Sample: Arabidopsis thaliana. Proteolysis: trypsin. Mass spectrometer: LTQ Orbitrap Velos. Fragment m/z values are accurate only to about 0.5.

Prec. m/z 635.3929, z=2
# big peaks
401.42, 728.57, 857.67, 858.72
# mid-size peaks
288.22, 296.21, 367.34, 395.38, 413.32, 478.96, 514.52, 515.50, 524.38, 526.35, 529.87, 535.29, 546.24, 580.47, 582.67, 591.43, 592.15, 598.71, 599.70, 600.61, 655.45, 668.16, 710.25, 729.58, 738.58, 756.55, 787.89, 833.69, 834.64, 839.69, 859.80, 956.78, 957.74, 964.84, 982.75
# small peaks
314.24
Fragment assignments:
288.22  y2
296.21  b3-H2O
314.24  b3
395.38  b4-H2O
401.42  y3
413.32  b4
478.96  y8++
514.52  y4
515.50  y4 iso1
524.38  b5-H2O
655.45  b6
728.57  y6
729.58  y6 iso1
738.58  b7-H2O
756.55  b7
839.69  y7-H2O
857.67  y7
858.72  y7 iso1
956.78  y8
982.75  b9
Likeliest peptide: EALVELTLLLR
Assignment confidence: 0.99
Formula: C58H104N14O17 | Matched intensity: 63% | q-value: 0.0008 | Neutral mass: 1268.771 Da | Residues the ladder does not order: E1-L3, L10-R11